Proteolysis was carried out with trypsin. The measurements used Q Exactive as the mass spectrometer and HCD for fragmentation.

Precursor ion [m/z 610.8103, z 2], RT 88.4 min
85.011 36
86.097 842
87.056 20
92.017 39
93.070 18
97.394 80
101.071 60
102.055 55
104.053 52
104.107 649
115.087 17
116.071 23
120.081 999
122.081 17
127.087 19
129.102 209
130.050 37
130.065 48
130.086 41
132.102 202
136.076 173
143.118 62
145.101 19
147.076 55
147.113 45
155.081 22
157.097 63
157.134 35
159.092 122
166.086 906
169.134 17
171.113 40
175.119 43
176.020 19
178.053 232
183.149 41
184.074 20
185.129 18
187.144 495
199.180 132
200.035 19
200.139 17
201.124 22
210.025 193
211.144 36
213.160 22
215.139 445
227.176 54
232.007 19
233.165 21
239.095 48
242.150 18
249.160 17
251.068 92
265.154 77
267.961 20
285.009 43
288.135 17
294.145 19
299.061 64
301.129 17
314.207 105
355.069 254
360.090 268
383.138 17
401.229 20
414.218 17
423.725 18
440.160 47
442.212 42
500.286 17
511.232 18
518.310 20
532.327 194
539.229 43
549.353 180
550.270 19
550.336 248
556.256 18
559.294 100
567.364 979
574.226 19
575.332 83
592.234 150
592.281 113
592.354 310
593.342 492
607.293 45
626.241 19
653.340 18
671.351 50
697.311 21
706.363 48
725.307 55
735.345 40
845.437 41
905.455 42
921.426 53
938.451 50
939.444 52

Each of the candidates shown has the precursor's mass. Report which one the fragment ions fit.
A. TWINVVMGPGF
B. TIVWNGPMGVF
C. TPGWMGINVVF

The answer is B.

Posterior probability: 99%
What each peak is: 86.097 -> imm(L/I), 87.056 -> imm(N), 104.053 -> imm(M), 120.081 -> imm(F), 159.092 -> imm(W), 166.086 -> y1, 187.144 -> a2, 215.139 -> b2, 265.154 -> y2, 288.135 -> int. MGV, 314.207 -> b3, 500.286 -> b4, 550.270 -> y5, 607.293 -> y6, 653.340 -> b6-H2O, 671.351 -> b6, 938.451 -> b9-H2O, 939.444 -> b9-NH3